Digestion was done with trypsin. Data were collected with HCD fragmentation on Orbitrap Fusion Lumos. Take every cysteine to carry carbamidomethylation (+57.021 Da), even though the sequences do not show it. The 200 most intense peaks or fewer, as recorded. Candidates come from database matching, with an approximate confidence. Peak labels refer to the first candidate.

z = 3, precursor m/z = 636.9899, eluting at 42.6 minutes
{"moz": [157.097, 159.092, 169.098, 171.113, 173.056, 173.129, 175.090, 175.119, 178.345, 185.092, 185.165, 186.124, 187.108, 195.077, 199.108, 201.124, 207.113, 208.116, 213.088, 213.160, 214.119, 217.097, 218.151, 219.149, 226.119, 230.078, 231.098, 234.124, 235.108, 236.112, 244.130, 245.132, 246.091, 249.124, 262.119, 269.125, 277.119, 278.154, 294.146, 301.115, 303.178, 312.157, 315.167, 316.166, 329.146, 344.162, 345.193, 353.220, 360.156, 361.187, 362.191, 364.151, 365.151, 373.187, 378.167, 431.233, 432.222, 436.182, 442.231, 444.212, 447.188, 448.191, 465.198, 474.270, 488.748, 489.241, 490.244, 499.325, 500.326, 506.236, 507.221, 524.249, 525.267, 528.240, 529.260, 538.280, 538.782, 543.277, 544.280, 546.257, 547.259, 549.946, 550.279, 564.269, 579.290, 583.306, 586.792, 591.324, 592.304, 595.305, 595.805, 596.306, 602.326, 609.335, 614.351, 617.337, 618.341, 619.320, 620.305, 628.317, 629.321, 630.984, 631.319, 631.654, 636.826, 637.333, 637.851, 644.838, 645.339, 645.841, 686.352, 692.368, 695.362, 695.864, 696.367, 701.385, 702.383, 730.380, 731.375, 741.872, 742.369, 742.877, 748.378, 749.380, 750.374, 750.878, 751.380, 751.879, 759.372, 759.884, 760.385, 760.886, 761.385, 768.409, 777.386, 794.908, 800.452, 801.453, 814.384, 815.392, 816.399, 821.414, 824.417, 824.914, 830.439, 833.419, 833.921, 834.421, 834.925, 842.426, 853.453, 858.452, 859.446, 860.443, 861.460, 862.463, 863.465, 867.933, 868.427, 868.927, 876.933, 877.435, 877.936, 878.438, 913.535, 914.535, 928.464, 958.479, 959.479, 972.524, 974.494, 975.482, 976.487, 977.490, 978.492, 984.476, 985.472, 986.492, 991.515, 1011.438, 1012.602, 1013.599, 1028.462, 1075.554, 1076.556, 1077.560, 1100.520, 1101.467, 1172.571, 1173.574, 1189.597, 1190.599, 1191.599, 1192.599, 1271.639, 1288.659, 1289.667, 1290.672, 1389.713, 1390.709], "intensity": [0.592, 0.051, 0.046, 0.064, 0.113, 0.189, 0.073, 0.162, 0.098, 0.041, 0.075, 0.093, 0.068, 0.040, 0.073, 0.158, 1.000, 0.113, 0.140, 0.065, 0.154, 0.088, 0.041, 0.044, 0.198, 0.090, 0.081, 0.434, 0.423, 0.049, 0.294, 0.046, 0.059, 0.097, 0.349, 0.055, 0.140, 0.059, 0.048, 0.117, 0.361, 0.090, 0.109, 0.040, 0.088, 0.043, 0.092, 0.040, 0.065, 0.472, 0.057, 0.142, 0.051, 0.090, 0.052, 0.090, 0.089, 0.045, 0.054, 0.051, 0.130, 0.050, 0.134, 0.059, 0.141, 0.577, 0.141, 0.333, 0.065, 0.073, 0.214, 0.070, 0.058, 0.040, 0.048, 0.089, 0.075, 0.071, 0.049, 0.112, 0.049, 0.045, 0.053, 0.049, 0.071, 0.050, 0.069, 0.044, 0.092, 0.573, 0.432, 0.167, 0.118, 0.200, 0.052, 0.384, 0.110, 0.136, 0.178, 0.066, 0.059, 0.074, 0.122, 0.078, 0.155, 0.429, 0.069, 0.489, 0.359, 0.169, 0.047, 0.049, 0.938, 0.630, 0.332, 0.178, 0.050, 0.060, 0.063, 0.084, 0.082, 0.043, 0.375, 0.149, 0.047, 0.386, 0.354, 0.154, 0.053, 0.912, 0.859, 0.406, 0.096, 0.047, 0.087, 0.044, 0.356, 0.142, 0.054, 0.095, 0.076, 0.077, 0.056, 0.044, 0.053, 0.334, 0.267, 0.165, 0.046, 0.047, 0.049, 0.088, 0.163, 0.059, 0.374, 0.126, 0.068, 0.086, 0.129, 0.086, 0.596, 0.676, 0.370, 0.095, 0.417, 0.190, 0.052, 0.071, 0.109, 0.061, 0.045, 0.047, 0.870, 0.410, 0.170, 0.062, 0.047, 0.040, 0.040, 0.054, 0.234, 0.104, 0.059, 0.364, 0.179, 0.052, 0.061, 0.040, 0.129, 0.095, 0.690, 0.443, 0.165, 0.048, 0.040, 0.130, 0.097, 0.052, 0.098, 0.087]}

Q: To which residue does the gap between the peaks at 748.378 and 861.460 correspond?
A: Gap: 113.082 | Match: leucine or isoleucine (L/I) | Residue mass: 113.084

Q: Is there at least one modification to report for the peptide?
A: Modifications to report: none.

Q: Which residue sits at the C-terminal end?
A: Arginine [R].

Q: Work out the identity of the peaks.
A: {"157.10": "b2", "169.10": "int. VS-H2O", "173.13": "int. TV-CO", "175.12": "y1", "186.12": "int. KG", "187.11": "int. VS", "201.12": "int. TV", "207.11": "int. SF-CO", "208.12": "int. SF-CO 13C", "213.09": "int. ET-H2O", "214.12": "int. VN", "217.10": "int. SF-H2O", "226.12": "b3-H2O", "231.10": "int. ET", "235.11": "int. SF", "236.11": "int. SF 13C", "244.13": "b3", "245.13": "int. LM", "249.12": "int. FE-CO", "277.12": "int. FE", "303.18": "y2", "315.17": "int. TVN", "329.15": "int. NVD", "360.16": "int. FET-H2O", "364.15": "int. SFE", "365.15": "int. SFE 13C", "373.19": "b4-H2O", "378.17": "int. FET", "431.23": "y7++", "432.22": "y3", "442.23": "int. NVDL", "444.21": "int. ETVN", "465.20": "int. SFET", "488.75": "y8++", "489.24": "y4", "490.24": "y4 13C", "538.28": "y9++", "538.78": "y9++ 13C", "586.79": "y10-NH3++", "595.31": "y10++", "595.81": "y10++ 13C", "596.31": "y10++ 13C2", "617.34": "y5", "618.34": "y5 13C", "630.98": "precursor-H2O+++", "631.32": "precursor-NH3+++", "631.65": "precursor-NH3+++ 13C", "644.84": "y11++", "645.34": "y11++ 13C", "645.84": "y11++ 13C2", "686.35": "y12-H2O++", "695.36": "y12++", "695.86": "y12++ 13C", "696.37": "y12++ 13C2", "748.38": "y6", "749.38": "y6 13C", "750.88": "y13-H2O++", "751.38": "y13-H2O++ 13C", "751.88": "y13-H2O++ 13C2", "759.88": "y13++", "760.39": "y13++ 13C", "760.89": "y13++ 13C2", "761.39": "y13++ 13C3", "824.42": "y14-H2O++", "824.91": "y14-H2O++ 13C", "833.42": "y14++", "833.92": "y14++ 13C", "834.42": "y14++ 13C2", "834.93": "y14++ 13C3", "861.46": "y7", "862.46": "y7 13C", "863.47": "y7 13C2", "868.43": "y15-NH3++", "868.93": "y15-NH3++ 13C", "876.93": "y15++", "877.44": "y15++ 13C", "877.94": "y15++ 13C2", "878.44": "y15++ 13C3", "958.48": "y8-H2O", "976.49": "y8", "977.49": "y8 13C", "978.49": "y8 13C2", "1075.55": "y9", "1076.56": "y9 13C", "1077.56": "y9 13C2", "1172.57": "y10-NH3", "1173.57": "y10-NH3 13C", "1189.60": "y10", "1190.60": "y10 13C", "1191.60": "y10 13C2", "1192.60": "y10 13C3", "1271.64": "y11-NH3", "1288.66": "y11", "1289.67": "y11 13C", "1290.67": "y11 13C2", "1389.71": "y12", "1390.71": "y12 13C"}

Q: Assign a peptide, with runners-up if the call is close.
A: GVSFETVNVDLMKGEQR
Reliability: firm, 99%

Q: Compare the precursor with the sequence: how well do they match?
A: With a calculated m/z of 636.9876, the error comes to +3.5 ppm.

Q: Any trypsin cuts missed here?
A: n = 1; after K13.